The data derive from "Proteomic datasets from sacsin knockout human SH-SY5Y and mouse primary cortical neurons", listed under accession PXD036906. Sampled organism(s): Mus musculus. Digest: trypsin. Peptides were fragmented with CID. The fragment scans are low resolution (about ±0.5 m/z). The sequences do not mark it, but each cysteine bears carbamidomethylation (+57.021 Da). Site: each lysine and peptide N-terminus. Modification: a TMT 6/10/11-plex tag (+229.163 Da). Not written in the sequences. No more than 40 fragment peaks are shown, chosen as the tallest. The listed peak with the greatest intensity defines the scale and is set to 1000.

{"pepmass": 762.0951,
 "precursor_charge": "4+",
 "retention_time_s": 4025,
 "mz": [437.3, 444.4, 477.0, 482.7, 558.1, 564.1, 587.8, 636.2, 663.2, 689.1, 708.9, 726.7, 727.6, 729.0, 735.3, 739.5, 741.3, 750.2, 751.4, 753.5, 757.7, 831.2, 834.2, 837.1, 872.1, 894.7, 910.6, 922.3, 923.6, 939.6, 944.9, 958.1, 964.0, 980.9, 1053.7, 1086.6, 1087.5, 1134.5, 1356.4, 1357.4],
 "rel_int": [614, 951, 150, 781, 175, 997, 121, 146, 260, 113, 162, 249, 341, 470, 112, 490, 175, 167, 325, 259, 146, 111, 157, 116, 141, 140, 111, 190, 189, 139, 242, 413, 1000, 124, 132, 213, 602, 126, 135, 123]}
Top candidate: SCWVCFATDEDDRTAEWVRPCR, 0.98
Backbone bonds with an ion: 11 of 21 | Taxon: Mus musculus | Neutral mass: 3044.351 Da
Fragment matches:
| m/z | ion |
|---|---|
| 437.3 | y_6 2+ |
| 477.0 | b_2 |
| 482.7 | y_11 3+ |
| 564.1 | y_13 3+ |
| 587.8 | y_9 2+ |
| 636.2 | y_15 3+ |
| 663.2 | b_3 |
| 708.9 | y_17 3+ |
| 757.7 | precursor-H2O 4+ |
| 872.1 | b_19 3+ |
| 910.6 | y_21 3+ |
| 922.3 | b_5 |
| 958.1 | b_21 3+ |
| 1356.4 | b_9 or b_20 2+ |